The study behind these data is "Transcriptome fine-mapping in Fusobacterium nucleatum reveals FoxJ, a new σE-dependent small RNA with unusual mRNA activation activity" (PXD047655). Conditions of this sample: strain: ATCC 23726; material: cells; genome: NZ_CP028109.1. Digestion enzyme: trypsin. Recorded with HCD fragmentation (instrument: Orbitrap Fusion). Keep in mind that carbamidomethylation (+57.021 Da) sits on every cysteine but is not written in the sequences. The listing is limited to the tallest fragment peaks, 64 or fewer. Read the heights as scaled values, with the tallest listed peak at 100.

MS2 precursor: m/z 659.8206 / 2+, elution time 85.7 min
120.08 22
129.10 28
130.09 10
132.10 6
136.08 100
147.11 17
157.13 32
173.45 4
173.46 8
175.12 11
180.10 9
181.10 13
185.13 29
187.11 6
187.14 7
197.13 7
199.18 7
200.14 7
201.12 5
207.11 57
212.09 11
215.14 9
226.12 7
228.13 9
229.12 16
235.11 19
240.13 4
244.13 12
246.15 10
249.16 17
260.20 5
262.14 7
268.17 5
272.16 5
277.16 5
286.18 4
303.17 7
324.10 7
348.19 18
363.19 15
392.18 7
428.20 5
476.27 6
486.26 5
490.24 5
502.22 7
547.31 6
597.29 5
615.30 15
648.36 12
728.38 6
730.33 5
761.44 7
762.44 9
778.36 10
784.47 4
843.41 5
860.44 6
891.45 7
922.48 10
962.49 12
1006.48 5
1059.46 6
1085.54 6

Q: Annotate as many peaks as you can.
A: 147.11 -> y1, 262.14 -> y2, 363.19 -> y3, 476.27 -> y4, 547.31 -> y5, 648.36 -> y6, 761.44 -> y7, 235.11 -> b2, 129.10 -> y1-H2O, 130.09 -> y1-NH3, 244.13 -> y2-H2O, 207.11 -> a2, 268.17 -> ITA-H2O internal, 286.18 -> ITA internal, 120.08 -> immonium F, 136.08 -> immonium Y

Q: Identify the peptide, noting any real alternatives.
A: SFYCITAITDK
Match confidence: almost certain, 99%